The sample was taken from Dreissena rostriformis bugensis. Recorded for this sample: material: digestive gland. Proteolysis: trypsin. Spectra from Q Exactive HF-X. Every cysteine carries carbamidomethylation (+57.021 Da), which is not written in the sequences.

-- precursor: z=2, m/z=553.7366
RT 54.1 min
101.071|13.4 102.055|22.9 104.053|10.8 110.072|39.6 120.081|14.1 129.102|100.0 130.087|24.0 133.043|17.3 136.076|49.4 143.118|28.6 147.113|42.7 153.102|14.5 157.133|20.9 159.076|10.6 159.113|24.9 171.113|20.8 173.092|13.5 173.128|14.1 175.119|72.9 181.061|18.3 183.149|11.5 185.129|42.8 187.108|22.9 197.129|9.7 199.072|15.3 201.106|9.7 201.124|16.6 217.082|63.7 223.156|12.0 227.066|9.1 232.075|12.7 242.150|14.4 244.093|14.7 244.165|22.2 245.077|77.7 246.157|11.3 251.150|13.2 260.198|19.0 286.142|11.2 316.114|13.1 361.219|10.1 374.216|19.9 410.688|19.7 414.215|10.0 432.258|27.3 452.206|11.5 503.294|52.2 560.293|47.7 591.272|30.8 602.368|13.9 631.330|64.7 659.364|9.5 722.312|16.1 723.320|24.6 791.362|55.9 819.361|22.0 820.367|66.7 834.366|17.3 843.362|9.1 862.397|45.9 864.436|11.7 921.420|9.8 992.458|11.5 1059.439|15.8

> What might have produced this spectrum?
{"DEACAWQAR": 0.99}

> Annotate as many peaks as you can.
101.071 is imm. Q | 102.055 is imm. E | 133.043 is imm. C(cam) | 175.119 is y1 | 217.082 is a2 | 227.066 is b2-H2O | 245.077 is b2 | 246.157 is y2 | 316.114 is b3 | 374.216 is y3 | 560.293 is y4 | 631.330 is y5 | 791.362 is y6 | 862.397 is y7

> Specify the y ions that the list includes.
y1, y2, y3, y4, y5, y6 and y7.

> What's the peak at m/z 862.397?
Peak m/z 862.397 -> y7: the last 7 residues (ACAWQAR), charge 1+.